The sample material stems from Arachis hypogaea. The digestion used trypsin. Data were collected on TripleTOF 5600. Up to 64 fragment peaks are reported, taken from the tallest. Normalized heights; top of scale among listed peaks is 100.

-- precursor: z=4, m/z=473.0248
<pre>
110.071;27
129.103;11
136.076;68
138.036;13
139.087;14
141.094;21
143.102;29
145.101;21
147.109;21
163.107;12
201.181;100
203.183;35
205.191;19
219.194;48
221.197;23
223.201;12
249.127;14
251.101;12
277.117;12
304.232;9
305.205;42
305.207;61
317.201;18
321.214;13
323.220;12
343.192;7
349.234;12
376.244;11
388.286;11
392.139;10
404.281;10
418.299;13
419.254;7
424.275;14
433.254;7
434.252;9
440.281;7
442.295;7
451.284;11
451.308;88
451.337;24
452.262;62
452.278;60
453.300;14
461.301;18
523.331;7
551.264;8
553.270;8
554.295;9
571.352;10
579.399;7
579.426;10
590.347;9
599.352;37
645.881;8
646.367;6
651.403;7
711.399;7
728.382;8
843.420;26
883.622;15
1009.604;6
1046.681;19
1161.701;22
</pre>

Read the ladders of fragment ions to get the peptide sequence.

A neutral mass of 1888.070 Da follows from the precursor at m/z 473.0248 with charge 4+.

The y series is read from the C-terminus and starts from water plus a proton (19.018):
y2 883.622: +864.604 = tentatively K(+304.21) + K(+304.21)
y3 1046.681: +163.059 = Y
y4 1161.701: +115.020 = D
Whole peptide (MH+) minus the last y ion: 727.38 = a gap that this step does not resolve

b series, N-terminal end first, starting from the mass of a proton (1.007):
b1 452.278: +451.271 = F with the terminal +304.21
b2 599.352: +147.074 = F
b3 728.382: +129.030 = E
b4 843.420: +115.038 = D
Remainder from the last b ion to MH+ minus water: 1027.65 = a gap that this step does not resolve

Together the steps give [+304.2054]-FFEDY[864.604], with each open stretch written as its mass.

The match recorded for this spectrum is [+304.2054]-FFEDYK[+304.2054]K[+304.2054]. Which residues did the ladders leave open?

K[+304.2054]K[+304.2054] accounts for the 864.604 gap (calc. 864.601).
Peptide mass: 1888.086 Da (calculated).

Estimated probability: 99%
Annotation: 136.076: imm(Y) | 452.278: b1 | 571.352: a2 | 599.352: b2 | 645.881: y5++ | 711.399: DYK[+304.2054] internal | 728.382: b3 | 843.420: b4 | 883.622: y2 | 1046.681: y3 | 1161.701: y4